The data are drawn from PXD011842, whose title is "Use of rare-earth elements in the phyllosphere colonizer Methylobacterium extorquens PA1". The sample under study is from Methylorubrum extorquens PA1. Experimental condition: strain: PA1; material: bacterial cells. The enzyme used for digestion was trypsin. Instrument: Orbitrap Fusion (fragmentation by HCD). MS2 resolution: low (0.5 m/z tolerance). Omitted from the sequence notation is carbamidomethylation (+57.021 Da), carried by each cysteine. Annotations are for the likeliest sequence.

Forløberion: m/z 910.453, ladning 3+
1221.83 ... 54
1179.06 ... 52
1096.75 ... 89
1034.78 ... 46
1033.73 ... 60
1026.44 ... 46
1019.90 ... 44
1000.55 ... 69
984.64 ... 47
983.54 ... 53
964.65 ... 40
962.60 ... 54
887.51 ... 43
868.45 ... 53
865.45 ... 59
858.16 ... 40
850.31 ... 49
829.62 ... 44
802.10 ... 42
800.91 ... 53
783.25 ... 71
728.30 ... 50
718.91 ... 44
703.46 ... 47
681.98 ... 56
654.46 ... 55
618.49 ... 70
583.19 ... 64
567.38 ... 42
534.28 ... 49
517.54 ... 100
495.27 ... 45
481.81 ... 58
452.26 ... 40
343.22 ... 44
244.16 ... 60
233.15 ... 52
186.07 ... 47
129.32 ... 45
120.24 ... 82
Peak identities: 120.24 immonium F, 244.16 y(2), 343.22 b(3), 481.81 b(8)++, 517.54 b(9)++, 567.38 y(4), 618.49 b(11)++, 783.25 y(15)++, 829.62 b(23)+++, 868.45 y(7), 962.60 b(8), 983.54 y(8), 1033.73 b(9), 1034.78 b(9) 13C, 1096.75 y(9)
Proposed peptide: KVDPFIVYAMAAAGQALDDADWHPK, 0.90
Modified residues: none | Elemental formula: C125H185N31O36S | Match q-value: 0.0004 | Observed mass: 2728.337 Da